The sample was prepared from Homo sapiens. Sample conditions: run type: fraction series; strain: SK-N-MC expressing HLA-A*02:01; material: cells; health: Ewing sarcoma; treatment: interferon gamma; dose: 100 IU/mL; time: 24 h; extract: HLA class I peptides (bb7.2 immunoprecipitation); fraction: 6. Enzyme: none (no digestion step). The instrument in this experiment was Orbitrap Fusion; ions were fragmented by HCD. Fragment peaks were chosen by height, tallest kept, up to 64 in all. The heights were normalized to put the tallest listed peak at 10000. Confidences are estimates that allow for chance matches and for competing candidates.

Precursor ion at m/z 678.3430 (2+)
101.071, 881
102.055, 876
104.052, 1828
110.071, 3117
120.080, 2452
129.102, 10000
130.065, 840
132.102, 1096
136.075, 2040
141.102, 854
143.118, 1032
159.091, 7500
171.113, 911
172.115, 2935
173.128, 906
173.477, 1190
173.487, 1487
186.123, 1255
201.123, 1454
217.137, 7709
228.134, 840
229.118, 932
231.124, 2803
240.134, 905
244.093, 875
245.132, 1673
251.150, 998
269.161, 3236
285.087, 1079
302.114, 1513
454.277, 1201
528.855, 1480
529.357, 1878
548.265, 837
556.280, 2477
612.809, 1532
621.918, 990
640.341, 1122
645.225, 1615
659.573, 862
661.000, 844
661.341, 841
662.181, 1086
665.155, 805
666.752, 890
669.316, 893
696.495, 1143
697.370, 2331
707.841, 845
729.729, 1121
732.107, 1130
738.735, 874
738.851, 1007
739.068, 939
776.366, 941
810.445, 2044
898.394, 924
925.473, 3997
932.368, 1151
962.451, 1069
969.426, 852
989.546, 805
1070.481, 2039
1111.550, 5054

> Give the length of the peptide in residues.
Number of residues: 11.

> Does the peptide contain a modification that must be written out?
None to report.

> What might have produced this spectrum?
MLWDLNEGKHL (prob. 99%)

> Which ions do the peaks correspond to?
102.06 immonium E | 104.05 immonium M | 110.07 immonium H | 132.10 y_1+ | 159.09 immonium W | 186.12 int GK | 201.12 int DL-CO | 217.14 a_2+ | 228.13 int LN | 229.12 int DL | 244.09 int NE | 245.13 b_2+ | 251.15 y_2-H2O+ | 269.16 y_2+ | 302.11 int WD | 454.28 y_4+ | 556.28 y_9++ | 810.45 y_7+ | 925.47 y_8+ | 1111.55 y_9+

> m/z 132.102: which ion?
m/z 132.102 is labelled y_1+, which refers to the last residue (L), charge 1+.

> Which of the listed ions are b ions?
b2.

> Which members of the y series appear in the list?
y1, y2, y4, y7, y8 and y9.

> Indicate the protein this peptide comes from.
Small ribosomal subunit protein RACK1 (RACK1, P63244), residues 217 to 227.